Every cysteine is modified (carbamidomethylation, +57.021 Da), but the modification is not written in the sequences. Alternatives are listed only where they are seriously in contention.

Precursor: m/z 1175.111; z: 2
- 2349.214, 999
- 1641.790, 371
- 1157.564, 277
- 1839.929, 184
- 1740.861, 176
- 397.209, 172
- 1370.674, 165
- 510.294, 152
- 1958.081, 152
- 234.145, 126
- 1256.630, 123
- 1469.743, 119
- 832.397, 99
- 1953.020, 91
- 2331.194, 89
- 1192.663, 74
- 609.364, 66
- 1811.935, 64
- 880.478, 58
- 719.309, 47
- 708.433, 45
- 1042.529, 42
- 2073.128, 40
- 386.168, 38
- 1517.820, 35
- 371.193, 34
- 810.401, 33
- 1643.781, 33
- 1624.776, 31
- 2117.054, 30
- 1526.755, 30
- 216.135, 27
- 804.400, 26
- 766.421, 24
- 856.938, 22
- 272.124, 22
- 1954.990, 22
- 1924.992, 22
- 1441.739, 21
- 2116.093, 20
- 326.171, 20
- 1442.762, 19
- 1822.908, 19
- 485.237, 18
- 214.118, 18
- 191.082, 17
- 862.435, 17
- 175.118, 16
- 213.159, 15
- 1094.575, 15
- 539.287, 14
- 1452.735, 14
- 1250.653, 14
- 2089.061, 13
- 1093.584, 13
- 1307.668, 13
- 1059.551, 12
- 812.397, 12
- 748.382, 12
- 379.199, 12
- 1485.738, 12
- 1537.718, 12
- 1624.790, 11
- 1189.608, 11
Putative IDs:
* FEDGNRLPLDVNVGDVVLYSK - 99%
Cleavages seen: 15 of 20; From protein: Co-chaperonin GroES (groS1, A0ABY3Z3U8); Protein's organism: Streptomyces rimosus; Neutral mass: 2348.207 Da; Residues whose order the peaks leave open: F1-E2, G4-R6, P8-L9, S20-K21
Labelled peaks: 213.159 int VL | 214.118 int VN | 216.135 y2-18 | 234.145 y2 | 272.124 int VGD | 326.171 int PLD | 371.193 int VGDV | 379.199 y3-18 | 386.168 int NVGD | 397.209 y3 | 510.294 y4 | 539.287 int PLDVN | 609.364 y5 | 708.433 y6 | 719.309 b6 | 804.400 a7 | 812.397 b15-18^2 | 832.397 b7 | 880.478 y8 | 1042.529 b9 | 1093.584 y10 | 1157.564 b10 | 1192.663 y11 | 1256.630 b11 | 1370.674 b12 | 1441.739 a13 | 1452.735 b13-17 | 1469.743 b13 | 1517.820 y14 | 1526.755 b14 | 1624.776 b15-17 | 1641.790 b15 | 1740.861 b16 | 1811.935 a17 | 1822.908 b17-17 | 1839.929 b17 | 1953.020 b18 | 1958.081 y18 | 2073.128 y19 | 2116.093 b19 | 2349.214 precursor

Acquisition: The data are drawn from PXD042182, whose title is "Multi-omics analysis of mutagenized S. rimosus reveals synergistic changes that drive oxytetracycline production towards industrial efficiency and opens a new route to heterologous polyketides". Sample organism: Streptomyces rimosus subsp. rimosus. Experimental condition: material: cells. Digestion was done with trypsin. MS/MS acquired on Q Exactive HF. Fragment m/z values are singly charged equivalents where a charge could be assigned, and as recorded otherwise.